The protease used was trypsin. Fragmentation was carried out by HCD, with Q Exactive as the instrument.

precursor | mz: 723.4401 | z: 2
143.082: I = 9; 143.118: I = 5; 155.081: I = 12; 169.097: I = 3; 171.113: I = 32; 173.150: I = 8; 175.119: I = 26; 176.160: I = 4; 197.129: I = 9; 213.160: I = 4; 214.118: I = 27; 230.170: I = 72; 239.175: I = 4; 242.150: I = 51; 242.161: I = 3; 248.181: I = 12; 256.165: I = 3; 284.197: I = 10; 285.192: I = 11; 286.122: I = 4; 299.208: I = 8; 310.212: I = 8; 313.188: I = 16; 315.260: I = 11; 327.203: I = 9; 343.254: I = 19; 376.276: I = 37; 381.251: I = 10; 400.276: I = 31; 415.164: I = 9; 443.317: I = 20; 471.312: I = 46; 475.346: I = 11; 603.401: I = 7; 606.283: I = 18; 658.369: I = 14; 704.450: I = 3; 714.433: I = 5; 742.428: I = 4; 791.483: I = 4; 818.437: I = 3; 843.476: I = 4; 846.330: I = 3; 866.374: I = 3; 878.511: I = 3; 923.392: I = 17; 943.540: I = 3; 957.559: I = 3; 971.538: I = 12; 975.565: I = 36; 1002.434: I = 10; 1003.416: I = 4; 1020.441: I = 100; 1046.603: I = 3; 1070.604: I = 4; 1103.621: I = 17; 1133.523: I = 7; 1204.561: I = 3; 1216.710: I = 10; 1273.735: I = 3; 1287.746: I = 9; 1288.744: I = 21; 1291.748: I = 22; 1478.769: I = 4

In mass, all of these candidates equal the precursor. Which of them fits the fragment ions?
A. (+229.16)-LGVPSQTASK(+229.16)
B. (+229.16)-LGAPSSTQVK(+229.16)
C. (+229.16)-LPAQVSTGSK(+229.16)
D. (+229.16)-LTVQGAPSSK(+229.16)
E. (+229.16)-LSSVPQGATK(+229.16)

Option B, (+229.16)-LGAPSSTQVK(+229.16). Ion types: b and y; matched: 6 for A, 16 for B, 4 for C, 4 for D and 4 for E.

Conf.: 99%
Fragment matches:
* 230.17 = cleaved tag
* 315.26 = a1
* 343.25 = b1
* 376.28 = y1
* 400.28 = b2
* 443.32 = a3
* 471.31 = b3
* 475.35 = y2
* 603.40 = y3
* 704.45 = y4
* 714.43 = parent-H2O++
* 742.43 = b6
* 791.48 = y5
* 843.48 = b7
* 878.51 = y6
* 943.54 = a8
* 957.56 = y7-H2O
* 971.54 = b8
* 975.57 = y7
* 1046.60 = y8
* 1070.60 = b9
* 1103.62 = y9